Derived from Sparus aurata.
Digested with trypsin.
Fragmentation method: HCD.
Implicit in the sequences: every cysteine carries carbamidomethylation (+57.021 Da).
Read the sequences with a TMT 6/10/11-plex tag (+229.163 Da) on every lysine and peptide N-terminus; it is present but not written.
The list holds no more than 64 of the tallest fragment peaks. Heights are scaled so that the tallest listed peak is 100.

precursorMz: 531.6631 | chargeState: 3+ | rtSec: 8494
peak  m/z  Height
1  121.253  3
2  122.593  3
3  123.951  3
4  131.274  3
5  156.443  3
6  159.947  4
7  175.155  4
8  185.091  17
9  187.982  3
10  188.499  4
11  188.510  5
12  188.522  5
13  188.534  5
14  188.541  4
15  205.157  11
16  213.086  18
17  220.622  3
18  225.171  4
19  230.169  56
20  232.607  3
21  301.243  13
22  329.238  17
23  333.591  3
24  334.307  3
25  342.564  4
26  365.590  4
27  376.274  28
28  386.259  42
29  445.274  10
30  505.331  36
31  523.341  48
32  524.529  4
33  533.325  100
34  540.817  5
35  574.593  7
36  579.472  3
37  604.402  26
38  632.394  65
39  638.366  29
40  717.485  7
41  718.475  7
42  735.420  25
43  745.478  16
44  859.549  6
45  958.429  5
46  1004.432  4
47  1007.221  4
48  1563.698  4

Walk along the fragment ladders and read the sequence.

The precursor appears at m/z 531.6631 with charge 3+; its neutral mass is 1591.967 Da.

y ions: C-terminus first, starting mass water plus a proton (19.018):
y1 376.274: +357.256 = K(+229.16)
y2 523.341: +147.067 = F
y3 638.366: +115.025 = D
y4 735.420: +97.054 = P
Between the last y ion and the whole peptide (MH+): 857.55 = a gap that this step does not resolve

Take a proton (1.007) as the start and read the b series from the N-terminus:
b1 329.238: +328.231 = V with the terminal +229.16
b2 386.259: +57.021 = G
b3 533.325: +147.066 = F
b4 632.394: +99.069 = V
b5 745.478: +113.084 = L/I

From b 745.478, y 735.420 and the neutral mass: 113.08 = L/I

The peptide that matches is VGFVLLPDFK, with a calculated mass of 1591.974 Da. The steps do not tell L from I, so the letters chosen there are not shown by the ladders.

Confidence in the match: near certain, 99%
Peak assignments: 185.091 internal PD-CO, 213.086 internal PD, 230.169 cleaved tag, 301.243 a1+, 329.238 b1+, 376.274 y1+, 386.259 b2+, 505.331 a3+, 523.341 y2+, 533.325 b3+, 604.402 a4+, 632.394 b4+, 638.366 y3+, 717.485 a5+, 735.420 y4+, 745.478 b5+